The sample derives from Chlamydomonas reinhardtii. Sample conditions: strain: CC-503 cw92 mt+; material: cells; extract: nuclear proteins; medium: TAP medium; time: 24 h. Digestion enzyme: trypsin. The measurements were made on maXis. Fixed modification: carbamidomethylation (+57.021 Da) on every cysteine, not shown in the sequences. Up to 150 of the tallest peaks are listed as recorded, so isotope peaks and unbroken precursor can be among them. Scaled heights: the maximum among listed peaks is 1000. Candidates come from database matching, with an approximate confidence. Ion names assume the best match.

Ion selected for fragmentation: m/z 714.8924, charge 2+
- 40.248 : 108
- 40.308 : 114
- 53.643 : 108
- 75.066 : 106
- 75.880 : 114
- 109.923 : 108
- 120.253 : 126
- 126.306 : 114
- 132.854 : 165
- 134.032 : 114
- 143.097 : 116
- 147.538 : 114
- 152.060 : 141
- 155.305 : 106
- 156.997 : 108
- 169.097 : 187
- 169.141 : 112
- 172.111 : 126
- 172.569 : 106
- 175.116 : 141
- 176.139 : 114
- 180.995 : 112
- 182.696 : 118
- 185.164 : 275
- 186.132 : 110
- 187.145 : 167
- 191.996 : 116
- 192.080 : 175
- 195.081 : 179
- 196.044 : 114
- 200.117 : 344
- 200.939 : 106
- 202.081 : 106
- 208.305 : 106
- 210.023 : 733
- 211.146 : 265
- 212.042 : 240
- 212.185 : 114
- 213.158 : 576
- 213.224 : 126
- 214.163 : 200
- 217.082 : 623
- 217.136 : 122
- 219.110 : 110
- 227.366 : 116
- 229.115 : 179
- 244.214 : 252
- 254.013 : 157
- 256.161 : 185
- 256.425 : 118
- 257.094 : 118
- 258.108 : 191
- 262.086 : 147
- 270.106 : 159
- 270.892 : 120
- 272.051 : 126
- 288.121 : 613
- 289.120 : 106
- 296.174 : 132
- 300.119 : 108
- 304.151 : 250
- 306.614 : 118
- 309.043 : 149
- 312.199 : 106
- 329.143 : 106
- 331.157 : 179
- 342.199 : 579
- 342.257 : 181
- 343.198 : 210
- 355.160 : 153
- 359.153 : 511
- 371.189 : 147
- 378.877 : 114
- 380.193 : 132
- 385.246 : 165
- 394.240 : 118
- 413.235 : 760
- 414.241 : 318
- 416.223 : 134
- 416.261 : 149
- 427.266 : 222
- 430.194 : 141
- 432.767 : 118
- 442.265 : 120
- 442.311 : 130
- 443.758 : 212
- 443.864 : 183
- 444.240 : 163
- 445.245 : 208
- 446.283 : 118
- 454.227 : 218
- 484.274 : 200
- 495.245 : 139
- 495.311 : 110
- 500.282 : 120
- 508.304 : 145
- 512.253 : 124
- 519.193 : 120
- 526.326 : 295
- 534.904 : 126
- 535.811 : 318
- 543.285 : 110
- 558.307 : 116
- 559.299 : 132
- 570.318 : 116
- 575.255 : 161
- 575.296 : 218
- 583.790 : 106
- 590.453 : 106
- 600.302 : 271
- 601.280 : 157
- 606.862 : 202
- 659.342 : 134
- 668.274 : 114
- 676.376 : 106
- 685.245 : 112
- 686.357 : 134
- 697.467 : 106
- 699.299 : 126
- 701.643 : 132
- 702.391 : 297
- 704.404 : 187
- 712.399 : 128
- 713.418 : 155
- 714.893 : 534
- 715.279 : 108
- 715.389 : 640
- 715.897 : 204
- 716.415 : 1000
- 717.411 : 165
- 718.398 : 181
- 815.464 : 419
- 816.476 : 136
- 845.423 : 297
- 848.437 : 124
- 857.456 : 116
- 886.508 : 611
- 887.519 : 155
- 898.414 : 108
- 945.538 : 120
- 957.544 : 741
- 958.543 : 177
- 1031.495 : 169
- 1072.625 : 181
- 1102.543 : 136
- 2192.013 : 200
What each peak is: y1+ = 175.12 | y4+ = 445.25 | y6+ = 702.39 | y7+ = 815.46 | y8+ = 886.51 | y8++ = 443.76 | y9+ = 957.54 | y10++ = 535.81 | y12++ = 606.86 | b2+ = 217.08 | b3+ = 288.12 | b4+ = 359.15 | b6+ = 543.29 | b3-H2O+ = 270.11 | b5-H2O+ = 454.23 | a4+ = 331.16 | precursor++ = 714.89 | internal EAQ = 329.14 | internal ALKE = 442.27 | precursor++ isotope = 715.39 | precursor++ 2nd isotope = 715.90 | y8+ isotope = 887.52 | y9+ isotope = 958.54
Call: SEAALAALKEAQAR, 0.99
PTMs: none; Chemical formula: C60H105N19O21; Calculated mass: 1427.7732 Da; Precursor mass error: -2.1 ppm; Matched intensity: 26%; Cleavages seen: 9 of 13